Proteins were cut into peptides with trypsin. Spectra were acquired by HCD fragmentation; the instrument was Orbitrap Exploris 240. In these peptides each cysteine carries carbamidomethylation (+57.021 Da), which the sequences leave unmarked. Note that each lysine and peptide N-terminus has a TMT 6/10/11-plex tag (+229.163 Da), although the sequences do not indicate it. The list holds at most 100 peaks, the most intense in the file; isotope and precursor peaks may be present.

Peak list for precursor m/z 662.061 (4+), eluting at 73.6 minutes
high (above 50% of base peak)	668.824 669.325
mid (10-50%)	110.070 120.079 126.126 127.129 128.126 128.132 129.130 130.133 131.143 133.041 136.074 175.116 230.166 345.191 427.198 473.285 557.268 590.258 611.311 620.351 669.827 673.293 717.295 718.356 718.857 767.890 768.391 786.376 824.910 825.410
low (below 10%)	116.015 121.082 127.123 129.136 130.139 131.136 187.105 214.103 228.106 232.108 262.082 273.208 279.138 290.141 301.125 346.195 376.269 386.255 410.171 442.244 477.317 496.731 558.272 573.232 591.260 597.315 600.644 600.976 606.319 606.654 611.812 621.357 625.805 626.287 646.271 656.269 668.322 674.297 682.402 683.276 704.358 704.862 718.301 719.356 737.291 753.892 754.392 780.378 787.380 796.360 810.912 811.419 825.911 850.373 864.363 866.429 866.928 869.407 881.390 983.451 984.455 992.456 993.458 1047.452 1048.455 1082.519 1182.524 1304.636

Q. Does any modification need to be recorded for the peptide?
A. Yes, it is modified: oxidation on M11 and oxidation on M13.

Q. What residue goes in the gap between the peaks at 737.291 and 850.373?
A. It works out to 113.082, which fits leucine or isoleucine (L/I) (residue mass 113.084).

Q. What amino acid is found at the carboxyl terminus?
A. Arginine (R)

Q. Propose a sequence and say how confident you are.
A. DPDCFKDVVNM[Oxidation]LM[Oxidation]YHDR (prob. 99%)

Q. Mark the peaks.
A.
imm H	110.070
imm F	120.079
imm F isotope	121.082
reporter	126.126
reporter	127.123
reporter	127.129
reporter	128.126
reporter	128.132
reporter	129.130
reporter	129.136
reporter	130.133
reporter	130.139
reporter	131.136
reporter	131.143
imm C(cam)	133.041
imm Y	136.074
y1	175.116
y3^2	214.103
cleaved tag	230.166
internal NM[Oxidation]	262.082
y2	290.141
internal YH	301.125
b1	345.191
b1 isotope	346.195
y3-NH3	410.171
y3	427.198
b2	442.244
internal KD	473.285
b3	557.268
b3 isotope	558.272
y4-NH3	573.232
y4	590.258
y4 isotope	591.260
b6^2	611.311
b6^2 isotope	611.812
internal FKD	620.351
internal FKD isotope	621.357
b7^2	668.824
b7^2 isotope	669.325
b7^2 2nd isotope	669.827
y5-CH4SO	673.293
y5-CH4SO isotope	674.297
b4	717.295
b4 isotope	718.301
b8^2	718.356
b8^2 isotope	718.857
b8^2 2nd isotope	719.356
y5	737.291
b9^2	767.890
b9^2 isotope	768.391
internal DCFK	780.378
y6-CH4SO	786.376
y6-CH4SO isotope	787.380
b10^2	824.910
b10^2 isotope	825.410
b10^2 2nd isotope	825.911
y6	850.373
b5	864.363
internal PDCFKD	992.456
internal PDCFKD isotope	993.458
y8-CH4SO	1047.452
y8-CH4SO isotope	1048.455